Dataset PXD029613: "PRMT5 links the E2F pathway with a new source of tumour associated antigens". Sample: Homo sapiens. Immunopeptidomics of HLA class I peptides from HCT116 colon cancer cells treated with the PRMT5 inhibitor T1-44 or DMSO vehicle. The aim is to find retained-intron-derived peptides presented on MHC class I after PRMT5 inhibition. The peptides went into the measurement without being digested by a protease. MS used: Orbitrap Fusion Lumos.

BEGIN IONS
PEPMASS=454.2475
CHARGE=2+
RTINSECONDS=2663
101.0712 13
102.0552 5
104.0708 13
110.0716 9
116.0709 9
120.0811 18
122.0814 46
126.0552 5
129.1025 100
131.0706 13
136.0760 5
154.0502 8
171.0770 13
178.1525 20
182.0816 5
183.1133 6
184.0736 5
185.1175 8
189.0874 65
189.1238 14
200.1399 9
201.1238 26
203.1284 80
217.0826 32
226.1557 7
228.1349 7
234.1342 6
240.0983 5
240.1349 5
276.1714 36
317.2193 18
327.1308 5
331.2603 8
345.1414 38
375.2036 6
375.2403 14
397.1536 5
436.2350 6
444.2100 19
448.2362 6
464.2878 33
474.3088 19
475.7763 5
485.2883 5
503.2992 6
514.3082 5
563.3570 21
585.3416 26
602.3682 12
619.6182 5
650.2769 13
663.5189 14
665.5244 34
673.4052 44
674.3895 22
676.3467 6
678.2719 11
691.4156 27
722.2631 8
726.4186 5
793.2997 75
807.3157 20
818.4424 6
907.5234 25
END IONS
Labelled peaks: 189.1238 is y2 +VA; 317.2193 is y3 +K; 464.2878 is y4 +F; 563.3570 is y5 +V; 691.4156 is y6 +Q; 217.0826 is b2 +SE; 345.1414 is b3 +Q; 444.2100 is b4 +V; 818.4424 is b7 +FKV; 674.3895 is y6-NH3; 327.1308 is b3-H2O; 189.0874 is a2; 375.2036 is internal QVF; 375.2403 is internal VFK; 474.3088 is internal VFKV; 503.2992 is internal QVFK; 101.0712 is imm. Q; 102.0552 is imm. E; 120.0811 is imm. F
Best hit: SEQVFKVA (prob. 99%)
Modified residues: none | Mass error: -0.7 ppm | Bonds covered: 6 of 7 | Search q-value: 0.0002